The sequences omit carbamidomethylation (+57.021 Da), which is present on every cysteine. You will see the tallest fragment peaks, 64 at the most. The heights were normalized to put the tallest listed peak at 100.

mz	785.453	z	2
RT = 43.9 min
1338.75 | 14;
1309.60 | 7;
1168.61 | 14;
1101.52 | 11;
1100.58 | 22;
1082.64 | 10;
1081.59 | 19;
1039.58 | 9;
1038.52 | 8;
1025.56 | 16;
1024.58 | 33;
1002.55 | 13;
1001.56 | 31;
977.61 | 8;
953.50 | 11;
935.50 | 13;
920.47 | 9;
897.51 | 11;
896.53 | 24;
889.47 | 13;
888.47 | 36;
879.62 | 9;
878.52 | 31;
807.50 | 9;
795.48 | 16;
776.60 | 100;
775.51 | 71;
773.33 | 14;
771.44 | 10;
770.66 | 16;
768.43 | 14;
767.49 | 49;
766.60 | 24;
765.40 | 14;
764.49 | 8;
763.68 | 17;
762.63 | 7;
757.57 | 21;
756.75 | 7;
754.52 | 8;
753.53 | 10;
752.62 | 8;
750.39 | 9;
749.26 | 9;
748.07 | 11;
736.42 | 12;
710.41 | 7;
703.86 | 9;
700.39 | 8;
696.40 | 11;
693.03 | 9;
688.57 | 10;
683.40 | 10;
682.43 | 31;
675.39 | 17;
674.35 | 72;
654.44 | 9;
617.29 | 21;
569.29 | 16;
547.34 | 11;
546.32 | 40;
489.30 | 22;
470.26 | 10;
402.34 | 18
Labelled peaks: 402.34 -> y4; 489.30 -> y5 +S; 546.32 -> y6 +G; 617.29 -> y7 +A; 674.35 -> y8 +G; 775.51 -> y9 +T; 888.47 -> y10 +I; 1001.56 -> y11 +L; 1100.58 -> y12 +V; 700.39 -> y15 2+ +GEI; 470.26 -> b5; 569.29 -> b6 +V; 682.43 -> b7 +L; 795.48 -> b8 +I; 896.53 -> b9 +T; 953.50 -> b10 +G; 1024.58 -> b11 +A; 1081.59 -> b12 +G; 1168.61 -> b13 +S; 1338.75 -> b15 +GL; 878.52 -> b9-H2O; 935.50 -> b10-H2O; 654.44 -> a7; 776.60 -> prec-H2O 2+; 547.34 -> y6 M+1; 675.39 -> y8 M+1; 683.40 -> b7 M+1; 879.62 -> b9-H2O M+1; 889.47 -> y10 M+1; 897.51 -> b9 M+1; 1002.55 -> y11 M+1; 1025.56 -> b11 M+1; 1101.52 -> y12 M+1
Putative IDs:
- VAGEIVLITGAGSGLGR [near certain]
Mods: none
Theoretical neutral mass: 1568.8886 Da
Explained intensity: 68%
Bond coverage: 11 of 16
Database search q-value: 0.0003
Measured neutral mass: 1568.891 Da
Specificity: one end was not made by the enzyme
Order not shown by the fragments: V1-A2, G3-I5, G14-L15, G16-R17

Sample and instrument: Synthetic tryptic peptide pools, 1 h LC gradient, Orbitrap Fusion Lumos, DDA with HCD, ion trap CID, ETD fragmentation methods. Fragmentation type: CID. Expect fragment mass errors of up to 0.5 m/z. The sample consists of synthetic peptides.